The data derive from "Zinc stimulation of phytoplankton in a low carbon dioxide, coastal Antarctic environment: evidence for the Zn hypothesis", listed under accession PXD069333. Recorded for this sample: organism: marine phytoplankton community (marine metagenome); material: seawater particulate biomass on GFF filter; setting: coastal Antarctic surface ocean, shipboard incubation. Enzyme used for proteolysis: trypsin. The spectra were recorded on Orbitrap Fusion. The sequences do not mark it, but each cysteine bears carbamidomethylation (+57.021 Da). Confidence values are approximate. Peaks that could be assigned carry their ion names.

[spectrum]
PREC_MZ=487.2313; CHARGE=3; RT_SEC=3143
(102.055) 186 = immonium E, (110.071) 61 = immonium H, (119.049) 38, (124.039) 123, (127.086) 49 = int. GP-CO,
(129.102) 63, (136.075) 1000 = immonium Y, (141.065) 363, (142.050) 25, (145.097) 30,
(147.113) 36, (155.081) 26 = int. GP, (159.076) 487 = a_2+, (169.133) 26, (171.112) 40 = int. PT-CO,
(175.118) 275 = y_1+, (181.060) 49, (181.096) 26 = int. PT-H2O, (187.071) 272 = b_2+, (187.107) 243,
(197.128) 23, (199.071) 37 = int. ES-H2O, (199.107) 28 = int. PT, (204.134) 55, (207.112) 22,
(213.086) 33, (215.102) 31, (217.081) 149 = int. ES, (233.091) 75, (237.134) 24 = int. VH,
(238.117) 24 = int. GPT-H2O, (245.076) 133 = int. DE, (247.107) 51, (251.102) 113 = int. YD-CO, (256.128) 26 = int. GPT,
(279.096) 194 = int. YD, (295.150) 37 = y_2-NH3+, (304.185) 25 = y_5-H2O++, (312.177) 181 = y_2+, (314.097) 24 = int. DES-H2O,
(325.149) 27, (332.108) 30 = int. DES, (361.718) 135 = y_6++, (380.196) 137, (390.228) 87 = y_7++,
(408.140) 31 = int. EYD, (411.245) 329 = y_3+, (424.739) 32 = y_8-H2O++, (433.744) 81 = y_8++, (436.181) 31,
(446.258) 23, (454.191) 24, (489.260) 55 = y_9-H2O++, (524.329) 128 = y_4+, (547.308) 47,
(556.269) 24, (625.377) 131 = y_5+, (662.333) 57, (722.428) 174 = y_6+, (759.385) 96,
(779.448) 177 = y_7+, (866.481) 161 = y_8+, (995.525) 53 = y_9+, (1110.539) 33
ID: GEYDESGPTIVHR, 0.99
Molecular formula: C62H94N18O23
Theoretical neutral mass: 1458.6739 Da
Cleavages seen: 10 of 12
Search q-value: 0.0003
Measured neutral mass: 1458.672 Da